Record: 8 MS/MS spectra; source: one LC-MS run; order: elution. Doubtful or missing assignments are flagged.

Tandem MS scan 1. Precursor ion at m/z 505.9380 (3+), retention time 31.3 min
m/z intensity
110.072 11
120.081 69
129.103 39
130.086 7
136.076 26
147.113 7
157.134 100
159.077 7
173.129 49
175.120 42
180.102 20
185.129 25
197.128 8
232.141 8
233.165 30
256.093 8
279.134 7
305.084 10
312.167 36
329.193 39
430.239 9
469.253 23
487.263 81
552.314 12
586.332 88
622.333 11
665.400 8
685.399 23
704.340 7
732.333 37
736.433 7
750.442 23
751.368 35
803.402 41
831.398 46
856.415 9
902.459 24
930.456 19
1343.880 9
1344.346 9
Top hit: ALQDGPQVVVGTPGR with a sodium ion in place of a proton (+21.982 Da) (unlocalised)
Confidence in the match: strong, 90%
Protein's organism: Sordaria macrospora
Peak annotations:
m/z 157.134: a2
m/z 586.332: y6
m/z 487.263: y5
m/z 831.398: b8
m/z 175.120: y1
m/z 803.402: a8
m/z 329.193: y3
m/z 732.333: b7
m/z 312.167: y3-NH3
m/z 185.129: b2
m/z 685.399: y7
m/z 469.253: y5-H2O
m/z 930.456: b9
m/z 430.239: y4
m/z 232.141: y2
m/z 704.340: a7
m/z 159.077: internal GT

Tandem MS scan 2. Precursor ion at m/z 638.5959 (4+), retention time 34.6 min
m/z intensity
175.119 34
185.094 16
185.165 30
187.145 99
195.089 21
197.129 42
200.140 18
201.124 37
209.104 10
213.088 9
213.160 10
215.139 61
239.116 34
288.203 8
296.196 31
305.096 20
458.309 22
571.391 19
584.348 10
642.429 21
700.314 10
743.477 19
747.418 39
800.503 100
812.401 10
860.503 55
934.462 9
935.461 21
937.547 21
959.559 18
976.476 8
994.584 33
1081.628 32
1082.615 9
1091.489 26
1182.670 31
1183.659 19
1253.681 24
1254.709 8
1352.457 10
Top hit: ITVITHC[+57.0215]NTGSLATSGHGTALGIIR as its M+1 isotope
Confidence in the match: strong, 95%
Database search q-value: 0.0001
Protein's organism: Sordaria macrospora
Peak annotations:
m/z 800.503: y8
m/z 187.145: a2
m/z 215.139: b2
m/z 197.129: b2-H2O
m/z 747.418: y16-NH3²⁺
m/z 201.124: internal TV
m/z 175.119: y1
m/z 239.116: internal TH
m/z 994.584: y10
m/z 1081.628: y11
m/z 296.196: b3-H2O
m/z 1182.670: y12
m/z 185.165: internal VI-CO
m/z 1253.681: y13
m/z 458.309: y4
m/z 937.547: y9
m/z 642.429: y6
m/z 195.089: internal GH
m/z 571.391: y5
m/z 743.477: y7
m/z 213.160: internal VI
m/z 934.462: y19-H2O²⁺
m/z 288.203: y2

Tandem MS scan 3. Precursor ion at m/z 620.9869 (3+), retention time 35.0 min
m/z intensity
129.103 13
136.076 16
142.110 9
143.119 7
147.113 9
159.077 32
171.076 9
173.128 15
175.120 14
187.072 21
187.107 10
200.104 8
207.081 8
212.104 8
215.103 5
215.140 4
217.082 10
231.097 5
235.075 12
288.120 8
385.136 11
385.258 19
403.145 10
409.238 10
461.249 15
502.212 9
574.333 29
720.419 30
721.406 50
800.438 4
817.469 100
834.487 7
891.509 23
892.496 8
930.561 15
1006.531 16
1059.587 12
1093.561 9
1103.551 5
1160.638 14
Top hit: N[+0.9840]ATDVAQTELPPTHPIR
Confidence in the match: very strong, 98%
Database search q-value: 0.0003
Protein's organism: Sordaria macrospora
Peak annotations:
m/z 817.469: y7
m/z 721.406: y13-NH3²⁺
m/z 159.077: a2
m/z 720.419: y6
m/z 187.072: b2
m/z 385.258: y3
m/z 930.561: y8
m/z 175.120: y1
m/z 1160.638: y10
m/z 1059.587: y9
m/z 385.136: b4-H2O
m/z 409.238: y7²⁺
m/z 403.145: b4
m/z 187.107: internal DV-CO
m/z 217.082: internal TD
m/z 502.212: b5
m/z 288.120: b3
m/z 200.104: internal AQ
m/z 215.103: internal DV
m/z 231.097: internal TE
m/z 800.438: y7-NH3

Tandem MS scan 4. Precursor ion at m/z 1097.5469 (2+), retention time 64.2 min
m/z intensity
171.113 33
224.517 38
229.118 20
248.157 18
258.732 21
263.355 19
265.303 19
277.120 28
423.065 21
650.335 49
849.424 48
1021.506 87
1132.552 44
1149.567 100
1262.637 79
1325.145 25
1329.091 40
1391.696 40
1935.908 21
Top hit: VALDFEQEIQTAAQSSSLEK
Confidence in the match: strong, 90%
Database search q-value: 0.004
Peak annotations:
m/z 1149.567: y11
m/z 1021.506: y10
m/z 1262.637: y12
m/z 650.335: y6
m/z 849.424: y8
m/z 1132.552: y11-NH3
m/z 1391.696: y13
m/z 171.113: b2
m/z 229.118: internal LD

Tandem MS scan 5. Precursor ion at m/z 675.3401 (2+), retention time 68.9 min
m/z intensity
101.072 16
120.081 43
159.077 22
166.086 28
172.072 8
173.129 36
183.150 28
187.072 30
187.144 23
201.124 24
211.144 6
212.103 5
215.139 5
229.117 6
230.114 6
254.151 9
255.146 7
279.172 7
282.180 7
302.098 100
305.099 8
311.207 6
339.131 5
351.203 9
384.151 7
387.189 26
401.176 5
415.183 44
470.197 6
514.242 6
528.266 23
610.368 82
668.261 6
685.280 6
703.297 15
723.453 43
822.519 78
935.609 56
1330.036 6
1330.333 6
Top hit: GNQTSTNPIASIF
Confidence in the match: strong, 90%
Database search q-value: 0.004
Protein's organism: Sordaria macrospora
Peak annotations:
m/z 120.081: immonium F
m/z 166.086: y1
m/z 101.072: immonium Q
m/z 703.297: b7
m/z 172.072: b2
m/z 279.172: y2
m/z 384.151: b4-NH3
m/z 685.280: b7-H2O
m/z 470.197: b5-H2O
m/z 401.176: b4

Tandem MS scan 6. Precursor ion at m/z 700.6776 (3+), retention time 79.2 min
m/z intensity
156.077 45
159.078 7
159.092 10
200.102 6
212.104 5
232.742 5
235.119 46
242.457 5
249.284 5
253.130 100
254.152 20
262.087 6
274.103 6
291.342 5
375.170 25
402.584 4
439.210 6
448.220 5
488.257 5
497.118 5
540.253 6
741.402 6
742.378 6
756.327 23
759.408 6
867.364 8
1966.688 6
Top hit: GTIIM[+15.9949]NLLSDAAQSETWPH
Confidence in the match: strong, 90%
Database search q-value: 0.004
Protein's organism: Sordaria macrospora
Peak annotations:
m/z 253.130: y2
m/z 235.119: y2-H2O
m/z 156.077: y1
m/z 375.170: internal IM[+15.9949]N
m/z 756.327: y6
m/z 254.152: b3-H2O
m/z 159.092: immonium W
m/z 867.364: y7-NH3
m/z 159.078: b2
m/z 439.210: y3
m/z 742.378: b7-NH3
m/z 741.402: b7-H2O
m/z 200.102: internal AQ
m/z 759.408: b7
m/z 540.253: y4
m/z 274.103: internal SDA
m/z 262.087: internal M[+15.9949]N
m/z 488.257: internal IIM[+15.9949]N

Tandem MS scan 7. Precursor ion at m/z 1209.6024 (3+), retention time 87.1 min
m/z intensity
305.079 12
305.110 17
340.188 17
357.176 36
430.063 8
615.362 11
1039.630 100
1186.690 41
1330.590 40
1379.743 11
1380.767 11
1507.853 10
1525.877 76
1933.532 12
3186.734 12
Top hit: LENLGAGDQGIM[+15.9949]FGYATDETPELFPLTLLFAHK as its M+2 isotope
Confidence in the match: weak, 40%
Other candidates: LENLGAGDQ[+0.9840]GIM[+15.9949]FGYATDETPELFPLTLLFAHK as its M+1 isotope [very weak, 15%]; none of these [weak, 45%]
Peak annotations, assuming the first:
m/z 1039.630: y9
m/z 1525.877: y13
m/z 1186.690: y10
m/z 357.176: b3
m/z 340.188: internal PEL
m/z 615.362: y5
m/z 1507.853: y13-H2O

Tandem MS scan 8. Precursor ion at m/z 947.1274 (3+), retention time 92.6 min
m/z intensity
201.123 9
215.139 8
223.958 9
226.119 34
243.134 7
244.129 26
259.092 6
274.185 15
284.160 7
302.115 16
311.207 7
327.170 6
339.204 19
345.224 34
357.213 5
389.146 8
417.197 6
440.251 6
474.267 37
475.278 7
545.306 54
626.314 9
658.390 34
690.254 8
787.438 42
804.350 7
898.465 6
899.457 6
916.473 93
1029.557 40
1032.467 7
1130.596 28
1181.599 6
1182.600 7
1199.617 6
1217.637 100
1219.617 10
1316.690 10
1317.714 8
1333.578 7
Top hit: GVSITDAC[+57.0215]IDWDSTVSTLEELAEAVR as its M+2 isotope
Confidence in the match: very strong, 99%
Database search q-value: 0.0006
Protein's organism: Sordaria macrospora
Peak annotations:
m/z 1217.637: y11
m/z 916.473: y8
m/z 545.306: y5
m/z 787.438: y7
m/z 1029.557: y9
m/z 474.267: y4
m/z 658.390: y6
m/z 226.119: b3-H2O
m/z 345.224: y3
m/z 1130.596: y10
m/z 244.129: b3
m/z 339.204: b4-H2O
m/z 302.115: internal DW
m/z 274.185: y2
m/z 1316.690: y12
m/z 201.123: internal SI
m/z 626.314: b7-H2O
m/z 215.139: internal IT
m/z 389.146: internal C[+57.0215]ID
m/z 804.350: b8
m/z 1032.467: b10
m/z 243.134: internal LE
m/z 1333.578: b12
m/z 259.092: internal EE
m/z 898.465: y8-H2O
m/z 1199.617: y11-H2O
m/z 899.457: y8-NH3
m/z 417.197: internal SITD
m/z 440.251: b5-H2O
m/z 357.213: b4

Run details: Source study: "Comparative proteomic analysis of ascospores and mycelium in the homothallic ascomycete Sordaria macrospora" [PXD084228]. The origin of the sample is Sordaria macrospora. The study compares the proteomes of wild-type Sordaria macrospora sexual spores (ascospores) and vegetative mycelium to understand spore stress resistance. Three biological replicates per stage were analysed by label-free quantitative LC-MS after gel fractionation of each sample. Recorded for this sample: genotype: wild type; medium: SWG medium. Enzyme used for proteolysis: trypsin. The instrument in this experiment was Q Exactive HF; ions were fragmented by HCD.